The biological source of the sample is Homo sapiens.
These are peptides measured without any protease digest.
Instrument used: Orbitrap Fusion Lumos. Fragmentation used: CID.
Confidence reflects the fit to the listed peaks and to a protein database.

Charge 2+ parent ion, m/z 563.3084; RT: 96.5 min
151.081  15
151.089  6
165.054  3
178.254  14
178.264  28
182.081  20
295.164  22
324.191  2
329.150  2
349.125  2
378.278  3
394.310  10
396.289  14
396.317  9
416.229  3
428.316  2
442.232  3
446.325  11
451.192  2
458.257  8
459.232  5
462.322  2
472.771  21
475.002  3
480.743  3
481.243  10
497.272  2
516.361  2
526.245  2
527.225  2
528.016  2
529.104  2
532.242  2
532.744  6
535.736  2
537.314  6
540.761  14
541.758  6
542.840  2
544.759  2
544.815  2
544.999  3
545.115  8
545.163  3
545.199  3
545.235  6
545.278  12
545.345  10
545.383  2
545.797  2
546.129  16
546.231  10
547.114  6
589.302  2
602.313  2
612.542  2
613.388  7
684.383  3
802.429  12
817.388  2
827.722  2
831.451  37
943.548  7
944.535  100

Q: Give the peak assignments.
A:
182.08 y1
295.16 y2
324.19 b3
416.23 b7++
442.23 y3
458.26 y7++
472.77 b8++
537.31 b5
589.30 y4
684.38 b6
802.43 y6
831.45 b7
944.54 b8

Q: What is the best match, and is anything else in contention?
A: [Gln->pyro-Glu]-QVLGRFFLY
ID confidence: confident

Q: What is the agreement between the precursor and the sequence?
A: theoretical_mz=563.3082; error=+0.3 ppm.

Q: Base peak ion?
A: Identity of m/z 944.535: b8 - the first 8 residues (QVLGRFFL), charge 1+.

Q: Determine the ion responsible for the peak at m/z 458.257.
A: The peak at m/z 458.257 is assigned to y7++, which represents the last 7 residues (LGRFFLY), charge 2+.

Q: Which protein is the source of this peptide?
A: Phosphatidylinositol N-acetylglucosaminyltransferase subunit Q (PIGQ, Q9BRB3), residues 342 to 350.